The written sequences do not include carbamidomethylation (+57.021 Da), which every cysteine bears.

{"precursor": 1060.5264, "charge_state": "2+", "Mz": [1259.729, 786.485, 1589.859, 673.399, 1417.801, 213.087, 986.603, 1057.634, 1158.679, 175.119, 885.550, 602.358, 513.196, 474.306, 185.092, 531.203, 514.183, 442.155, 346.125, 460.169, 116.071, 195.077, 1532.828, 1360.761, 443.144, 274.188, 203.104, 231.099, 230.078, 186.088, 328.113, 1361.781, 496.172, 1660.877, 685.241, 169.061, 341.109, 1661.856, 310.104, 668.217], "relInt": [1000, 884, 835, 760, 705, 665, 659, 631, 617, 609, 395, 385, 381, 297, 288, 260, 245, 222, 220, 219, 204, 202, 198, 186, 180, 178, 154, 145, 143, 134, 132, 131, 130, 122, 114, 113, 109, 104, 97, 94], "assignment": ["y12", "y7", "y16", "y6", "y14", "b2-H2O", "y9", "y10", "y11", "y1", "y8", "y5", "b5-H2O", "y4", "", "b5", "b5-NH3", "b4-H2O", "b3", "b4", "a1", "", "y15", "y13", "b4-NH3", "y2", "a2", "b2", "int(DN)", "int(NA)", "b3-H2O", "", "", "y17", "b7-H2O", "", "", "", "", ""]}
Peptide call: [+42.0106]-TSDNAGDGTTTATVLAQSIVR, 0.30

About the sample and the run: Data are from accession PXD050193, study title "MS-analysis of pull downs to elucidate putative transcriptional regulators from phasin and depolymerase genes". Taxon: Cupriavidus necator H16. Sample conditions: strain: Re2058/pCB113 (derived from H16); material: promoter pull-down eluate from crude protein extract; medium: mineral salts medium with canola oil and urea; treatment: promoter DNA pull-down. Proteins were cut into peptides with trypsin. The spectra were recorded on Q Exactive HF. Peaks come from MaxQuant's processed lists, in which most multiply charged fragments are given as 1+.